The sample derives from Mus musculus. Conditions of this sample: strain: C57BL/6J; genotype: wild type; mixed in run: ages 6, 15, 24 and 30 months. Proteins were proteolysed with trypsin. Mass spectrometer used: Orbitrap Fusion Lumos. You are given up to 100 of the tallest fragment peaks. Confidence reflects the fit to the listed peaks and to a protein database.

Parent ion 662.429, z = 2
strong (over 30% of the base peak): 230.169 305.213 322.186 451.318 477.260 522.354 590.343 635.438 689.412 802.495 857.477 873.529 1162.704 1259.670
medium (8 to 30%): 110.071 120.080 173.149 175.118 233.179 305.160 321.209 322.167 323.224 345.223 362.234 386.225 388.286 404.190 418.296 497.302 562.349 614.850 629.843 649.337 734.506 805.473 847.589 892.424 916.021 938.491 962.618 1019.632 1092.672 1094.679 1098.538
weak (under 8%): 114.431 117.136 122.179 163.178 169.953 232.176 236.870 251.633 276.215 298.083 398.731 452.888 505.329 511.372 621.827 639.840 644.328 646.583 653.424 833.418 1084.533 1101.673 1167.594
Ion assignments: 451.318: y1 +K[TMTpro] | 522.354: y2 +A | 635.438: y3 +L | 734.506: y4 +V | 847.589: y5 +I | 962.618: y6 +D | 362.234: b1 +[TMTpro]-G | 477.260: b2 +D | 590.343: b3 +I | 689.412: b4 +V | 802.495: b5 +L | 873.529: b6 +A | 505.329: y2-NH3 | 562.349: a3 | 653.424: prec-H2O++ | 305.213: tag ion
Best match: [TMTpro]-GDIVLAK[TMTpro]
Confidence: 85%
Not ruled out: [TMTpro]-GDIVIAK[TMTpro] 15%
Mass alone cannot separate the I and L versions.
Modified residues: a TMTpro tag on the N-terminus and a TMTpro tag on K7; Molecular formula: C48[13C]14H108N10[15N]4O16; Calculated mass: 1322.8419 Da; Explained intensity: 47%; Bonds covered: 6 of 6; Observed mass: 1322.843 Da